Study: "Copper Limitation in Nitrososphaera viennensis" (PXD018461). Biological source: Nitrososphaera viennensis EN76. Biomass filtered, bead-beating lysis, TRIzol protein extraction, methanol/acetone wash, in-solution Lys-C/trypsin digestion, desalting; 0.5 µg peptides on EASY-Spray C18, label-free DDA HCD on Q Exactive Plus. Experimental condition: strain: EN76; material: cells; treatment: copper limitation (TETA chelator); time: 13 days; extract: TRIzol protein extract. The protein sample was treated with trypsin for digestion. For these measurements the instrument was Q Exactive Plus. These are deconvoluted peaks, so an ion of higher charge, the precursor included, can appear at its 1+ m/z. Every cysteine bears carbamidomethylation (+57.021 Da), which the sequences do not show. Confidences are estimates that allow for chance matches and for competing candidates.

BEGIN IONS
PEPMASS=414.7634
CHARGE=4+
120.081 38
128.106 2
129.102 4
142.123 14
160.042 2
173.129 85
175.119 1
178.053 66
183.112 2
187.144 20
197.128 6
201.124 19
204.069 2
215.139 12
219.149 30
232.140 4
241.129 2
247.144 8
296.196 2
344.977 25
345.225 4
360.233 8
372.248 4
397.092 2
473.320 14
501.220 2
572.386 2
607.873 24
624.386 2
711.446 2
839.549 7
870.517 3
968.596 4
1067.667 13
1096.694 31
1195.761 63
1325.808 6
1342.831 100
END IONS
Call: ITVFVTRPGLVIGRK, probability 99%
Mods: none | Elemental formula: C77H134N22O18 | Calculated mass: 1655.0246 Da | Error: -0.1 ppm | Matched intensity: 72% | Bonds covered: 8 of 14 | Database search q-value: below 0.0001 | Protein's organism: Nitrososphaera viennensis | Order not fixed by the main ion series: I1-T2, T6-R7, P8-L10, G13-K15
Ion assignments:
360.233,y3
473.320,y4
572.386,y5
839.549,y8
1096.694,y10
1195.761,y11
1342.831,y12
215.139,b2
129.102,y1-H2O
1325.808,y12-NH3
197.128,b2-H2O
296.196,b3-H2O
187.144,a2
173.129,TV-CO internal
183.112,TV-H2O internal
201.124,TV internal
219.149,VF-CO internal
247.144,VF internal
120.081,immonium F